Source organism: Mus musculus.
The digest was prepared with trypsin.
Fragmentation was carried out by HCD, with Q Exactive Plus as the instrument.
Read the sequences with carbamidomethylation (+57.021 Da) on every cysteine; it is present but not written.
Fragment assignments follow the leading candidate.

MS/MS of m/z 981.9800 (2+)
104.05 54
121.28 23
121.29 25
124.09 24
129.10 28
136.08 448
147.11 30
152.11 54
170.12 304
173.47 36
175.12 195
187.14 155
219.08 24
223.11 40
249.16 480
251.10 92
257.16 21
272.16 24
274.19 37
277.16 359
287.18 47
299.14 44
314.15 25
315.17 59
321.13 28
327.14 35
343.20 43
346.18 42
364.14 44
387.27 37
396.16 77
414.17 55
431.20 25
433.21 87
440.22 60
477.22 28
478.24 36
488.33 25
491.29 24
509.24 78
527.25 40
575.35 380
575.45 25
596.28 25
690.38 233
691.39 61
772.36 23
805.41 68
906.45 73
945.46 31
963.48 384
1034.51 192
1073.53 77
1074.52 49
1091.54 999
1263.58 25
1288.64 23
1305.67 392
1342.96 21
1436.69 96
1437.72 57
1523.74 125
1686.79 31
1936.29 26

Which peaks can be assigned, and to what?
175.12 y1 +R; 274.19 y2 +V; 387.27 y3 +L; 488.33 y4 +T; 575.35 y5 +S; 690.38 y6 +D; 805.41 y7 +D; 906.45 y8 +T; 963.48 y9 +G; 1034.51 y10 +A; 1091.54 y11 +G; 1305.67 y12 +K[hydroxyisobutyryl]; 1523.74 y14 +SM; 1686.79 y15 +Y; 277.16 b2 +LY; 440.22 b3 +Y; 527.25 b4 +S; 257.16 y2-NH3; 945.46 y9-H2O; 1073.53 y11-H2O; 1074.52 y11-NH3; 1288.64 y12-NH3; 509.24 b4-H2O; 249.16 a2; 219.08 internal SM; 223.11 internal YS-CO; 251.10 internal YS; 272.16 internal K[hydroxyisobutyryl]G; 299.14 internal YY-CO; 327.14 internal YY; 343.20 internal K[hydroxyisobutyryl]GA; 346.18 internal MK[hydroxyisobutyryl]; 396.16 internal YYS-H2O; 414.17 internal YYS; 433.21 internal SMK[hydroxyisobutyryl]; 104.05 M immonium; 136.08 Y immonium

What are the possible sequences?
LYYSMK[hydroxyisobutyryl]GAGTDDSTLVR 0.90

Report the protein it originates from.
Annexin A7 (Anxa7, Q07076), residues 400 to 416.

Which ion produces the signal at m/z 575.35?
m/z: 575.35 | Ion: y5 | Description: the last 5 residues (STLVR), charge 1+

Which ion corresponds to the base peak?
The identity of the m/z 1091.54 peak is y11: the last 11 residues (GAGTDDSTLVR), charge 1+.